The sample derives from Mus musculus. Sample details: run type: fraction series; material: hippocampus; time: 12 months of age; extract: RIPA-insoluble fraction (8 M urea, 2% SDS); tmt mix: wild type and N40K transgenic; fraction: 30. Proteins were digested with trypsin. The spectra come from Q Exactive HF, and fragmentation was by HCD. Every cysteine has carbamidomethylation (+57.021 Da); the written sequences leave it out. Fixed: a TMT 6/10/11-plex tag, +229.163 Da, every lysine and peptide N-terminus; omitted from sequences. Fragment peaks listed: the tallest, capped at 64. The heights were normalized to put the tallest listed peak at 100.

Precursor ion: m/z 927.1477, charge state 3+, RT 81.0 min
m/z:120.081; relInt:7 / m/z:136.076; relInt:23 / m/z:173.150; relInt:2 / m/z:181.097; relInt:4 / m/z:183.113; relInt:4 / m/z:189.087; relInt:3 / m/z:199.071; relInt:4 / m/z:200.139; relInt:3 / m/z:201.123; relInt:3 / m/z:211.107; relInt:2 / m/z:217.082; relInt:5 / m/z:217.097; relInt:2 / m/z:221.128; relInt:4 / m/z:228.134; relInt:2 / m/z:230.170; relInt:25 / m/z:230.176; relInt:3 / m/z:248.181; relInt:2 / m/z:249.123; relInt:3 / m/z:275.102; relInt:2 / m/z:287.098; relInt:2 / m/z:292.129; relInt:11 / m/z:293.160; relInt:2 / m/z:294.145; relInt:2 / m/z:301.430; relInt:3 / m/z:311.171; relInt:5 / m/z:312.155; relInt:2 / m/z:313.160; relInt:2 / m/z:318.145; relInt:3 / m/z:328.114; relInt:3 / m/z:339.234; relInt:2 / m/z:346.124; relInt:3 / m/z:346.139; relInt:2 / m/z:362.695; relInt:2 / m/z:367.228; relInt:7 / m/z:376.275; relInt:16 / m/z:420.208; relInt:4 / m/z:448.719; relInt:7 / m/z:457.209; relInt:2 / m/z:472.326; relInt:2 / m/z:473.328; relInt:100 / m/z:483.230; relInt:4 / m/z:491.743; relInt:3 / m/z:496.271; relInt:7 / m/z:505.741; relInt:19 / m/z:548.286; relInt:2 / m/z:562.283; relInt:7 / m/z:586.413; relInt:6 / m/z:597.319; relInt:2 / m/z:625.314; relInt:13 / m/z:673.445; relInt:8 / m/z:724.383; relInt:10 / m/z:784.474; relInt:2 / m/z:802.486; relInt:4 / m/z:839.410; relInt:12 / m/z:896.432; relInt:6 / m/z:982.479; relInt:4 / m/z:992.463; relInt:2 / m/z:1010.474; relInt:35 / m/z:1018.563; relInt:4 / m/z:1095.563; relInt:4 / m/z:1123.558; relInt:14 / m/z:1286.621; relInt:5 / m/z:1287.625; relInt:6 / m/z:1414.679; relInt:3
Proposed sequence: HEEVDGNIYQVTFSEESLPK, confident
Theoretical neutral mass: 2778.4118 Da; Protein's organism: Mus musculus; Precursor neutral mass: 2778.421 Da; Stretches of unproven order: V11-F13, S14-E15
Annotation: imm. F 120.081, imm. Y 136.076, int. VT-H2O 183.113, int. SE-CO 189.087, int. SE-H2O 199.071, int. NI-CO 200.139, int. VT 201.123, int. SE 217.082, int. TF-CO 221.128, int. NI 228.134, whole tag 230.170, int. TF 249.123, int. DGN 287.098, int. YQ 292.129, b3^2 313.160, int. SEE-H2O 328.114, a1 339.234, int. SEE 346.124, b4^2 362.695, b1 367.228, y1 376.275, b5^2 420.208, b6^2 448.719, y2 473.328, b2 496.271, b7^2 505.741, b8^2 562.283, y3 586.413, a3 597.319, b3 625.314, y4 673.445, b4 724.383, y5-H2O 784.474, y5 802.486, b5 839.410, b6 896.432, a7 982.479, b7-H2O 992.463, b7 1010.474, y7 1018.563, a8 1095.563, b8 1123.558, b9 1286.621, b9 iso1 1287.625, b10 1414.679